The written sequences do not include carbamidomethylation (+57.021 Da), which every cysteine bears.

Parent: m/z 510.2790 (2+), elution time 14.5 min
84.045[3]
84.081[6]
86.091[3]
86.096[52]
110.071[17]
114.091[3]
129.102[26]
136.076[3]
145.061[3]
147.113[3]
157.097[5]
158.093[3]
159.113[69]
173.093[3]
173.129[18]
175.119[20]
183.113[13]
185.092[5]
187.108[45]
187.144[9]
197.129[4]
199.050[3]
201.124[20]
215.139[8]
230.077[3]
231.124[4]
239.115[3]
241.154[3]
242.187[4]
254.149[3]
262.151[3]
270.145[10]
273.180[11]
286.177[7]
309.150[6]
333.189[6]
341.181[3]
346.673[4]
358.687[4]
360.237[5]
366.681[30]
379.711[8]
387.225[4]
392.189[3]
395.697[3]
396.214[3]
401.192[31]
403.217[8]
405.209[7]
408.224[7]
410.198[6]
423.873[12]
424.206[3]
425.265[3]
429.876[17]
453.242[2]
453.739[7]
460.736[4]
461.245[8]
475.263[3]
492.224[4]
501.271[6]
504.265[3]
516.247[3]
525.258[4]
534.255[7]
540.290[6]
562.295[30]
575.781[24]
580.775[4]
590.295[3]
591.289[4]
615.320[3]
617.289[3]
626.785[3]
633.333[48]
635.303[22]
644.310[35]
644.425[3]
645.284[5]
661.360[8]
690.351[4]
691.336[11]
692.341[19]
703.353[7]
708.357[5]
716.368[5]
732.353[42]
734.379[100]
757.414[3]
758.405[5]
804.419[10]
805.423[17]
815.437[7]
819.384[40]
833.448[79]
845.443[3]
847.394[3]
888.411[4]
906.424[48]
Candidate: SVVTATQASR (prob. 0.99)
Mods: none
Molecular formula: C41H74N14O16
Theoretical neutral mass: 1018.5407 Da
Matched intensity: 38%
Bonds covered: 8 of 9
Taxon: Toxoplasma gondii
Annotated peaks: y7 = 734.379 | y8 = 833.448 | a2 = 159.113 | y6 = 633.333 | b2 = 187.108 | y5 = 562.295 | y1 = 175.119 | y4 = 461.245 | y8-H2O = 815.437 | b3 = 286.177 | y8-H2O++ = 408.224 | y3 = 333.189 | precursor-H2O++ = 501.271 | b8 = 758.405 | y7-H2O = 716.368 | b4 = 387.225 | y7-H2O++ = 358.687 | Imm-Q-NH3 = 84.045 | y1-NH3 = 158.093 | b9 = 845.443 | y2 = 262.151 | y6-H2O = 615.320

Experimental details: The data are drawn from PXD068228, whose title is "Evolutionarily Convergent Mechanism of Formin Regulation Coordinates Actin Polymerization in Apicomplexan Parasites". Sample source (organism): Toxoplasma gondii ME49. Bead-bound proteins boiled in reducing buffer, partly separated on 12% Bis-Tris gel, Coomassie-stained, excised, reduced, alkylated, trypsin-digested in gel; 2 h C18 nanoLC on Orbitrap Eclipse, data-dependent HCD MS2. Conditions of this sample: strain: ME49; extract: in-gel tryptic digest. The digest was prepared with trypsin. The mass spectrometer used for acquisition was Orbitrap Eclipse.